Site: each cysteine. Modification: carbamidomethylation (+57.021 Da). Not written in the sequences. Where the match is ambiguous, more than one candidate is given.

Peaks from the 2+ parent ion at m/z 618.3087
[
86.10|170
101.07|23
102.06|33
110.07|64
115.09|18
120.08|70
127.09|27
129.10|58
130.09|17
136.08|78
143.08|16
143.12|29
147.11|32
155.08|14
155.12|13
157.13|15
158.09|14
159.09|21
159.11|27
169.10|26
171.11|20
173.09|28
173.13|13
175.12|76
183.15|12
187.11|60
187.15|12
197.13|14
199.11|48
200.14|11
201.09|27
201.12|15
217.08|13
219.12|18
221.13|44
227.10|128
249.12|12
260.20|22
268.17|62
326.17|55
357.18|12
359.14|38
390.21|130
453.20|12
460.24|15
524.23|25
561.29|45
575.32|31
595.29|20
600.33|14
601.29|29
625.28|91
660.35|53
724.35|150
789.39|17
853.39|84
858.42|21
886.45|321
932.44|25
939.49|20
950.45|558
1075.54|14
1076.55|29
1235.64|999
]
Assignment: VSVPEVTAM[Oxidation]MR, 0.50; VSVPEVTAMM[Oxidation]R, 0.50
Positional isomers that this scan does not fully resolve.
Marked peaks under the best match: 950.45 y8; 886.45 y8-64; 724.35 y6; 625.28 y5; 853.39 y7; 175.12 y1; 268.17 b3-18; 187.11 b2; 326.17 VPE internal; 660.35 y6-64; 561.29 y5-64; 102.06 imm. E; 159.11 a2; 169.10 b2-18; 932.44 y8-18; 524.23 y4; 158.09 y1-17; 453.20 y3

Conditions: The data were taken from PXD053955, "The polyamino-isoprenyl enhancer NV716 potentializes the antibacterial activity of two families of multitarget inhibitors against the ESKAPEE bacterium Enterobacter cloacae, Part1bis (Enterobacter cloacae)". The material is from Enterobacter cloacae. Sample details: strain: ATCC 23355; material: cell lysate; extract: streptavidin enrichment of click-labelled proteins. Digestion protease: trypsin. The spectra were recorded on Q Exactive Plus. Processing: isotope clusters collapsed and converted to charge 1; other peaks left as measured.